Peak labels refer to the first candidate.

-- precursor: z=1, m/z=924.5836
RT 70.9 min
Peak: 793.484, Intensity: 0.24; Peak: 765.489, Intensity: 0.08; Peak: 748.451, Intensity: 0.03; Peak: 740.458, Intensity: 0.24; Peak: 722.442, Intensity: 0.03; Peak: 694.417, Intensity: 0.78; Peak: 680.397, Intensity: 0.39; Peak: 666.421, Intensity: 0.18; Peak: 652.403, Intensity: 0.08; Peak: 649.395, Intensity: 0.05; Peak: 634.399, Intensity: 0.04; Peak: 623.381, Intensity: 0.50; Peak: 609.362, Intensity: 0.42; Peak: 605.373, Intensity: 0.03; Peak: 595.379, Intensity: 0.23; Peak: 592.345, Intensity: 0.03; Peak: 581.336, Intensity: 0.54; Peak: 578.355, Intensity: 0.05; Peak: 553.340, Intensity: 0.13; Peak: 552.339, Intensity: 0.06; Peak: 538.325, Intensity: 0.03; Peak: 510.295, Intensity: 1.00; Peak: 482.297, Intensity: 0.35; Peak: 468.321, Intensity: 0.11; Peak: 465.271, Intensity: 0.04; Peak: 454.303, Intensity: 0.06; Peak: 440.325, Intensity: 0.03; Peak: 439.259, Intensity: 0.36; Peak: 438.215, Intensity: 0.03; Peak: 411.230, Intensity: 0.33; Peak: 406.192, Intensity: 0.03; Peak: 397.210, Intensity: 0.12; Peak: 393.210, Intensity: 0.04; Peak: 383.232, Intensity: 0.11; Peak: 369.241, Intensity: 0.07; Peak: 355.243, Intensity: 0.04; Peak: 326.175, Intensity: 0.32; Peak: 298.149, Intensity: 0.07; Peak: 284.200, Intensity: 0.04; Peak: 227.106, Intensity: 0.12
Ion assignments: 740.458 -> y7, 411.230 -> b4, 510.295 -> b5 +V, 623.381 -> b6 +L, 694.417 -> b7 +A, 793.484 -> b8 +V, 284.200 -> y3-H2O, 722.442 -> y7-H2O, 393.210 -> b4-H2O, 605.373 -> b6-H2O, 383.232 -> a4, 482.297 -> a5, 595.379 -> a6, 666.421 -> a7, 765.489 -> a8, 227.106 -> internal PE, 326.175 -> internal PEV, 439.259 -> internal LPEV, 609.362 -> internal PEVLAV
Sequence: ALPEVLAVI
Estimated probability: 0.95
Other candidates: none
PTMs: none; Chemical formula: C44H77N9O12; Calculated mass: 923.5692 Da; Share of listed intensity explained: 73%; Source protein: RNA cytidine acetyltransferase (NAT10, Q9H0A0); Position in protein: 569-577; Residues whose order the peaks leave open: A1-L2, P3-E4

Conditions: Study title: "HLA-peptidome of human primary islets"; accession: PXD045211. Sample: Homo sapiens. Recorded for this sample: material: pancreatic islets; clinical group: non-diabetic donor; treatment: none (untreated); extract: HLA class I-bound peptides (W6/32 immunoprecipitation). The samples were not digested with a protease. For these measurements the instrument was timsTOF SCP.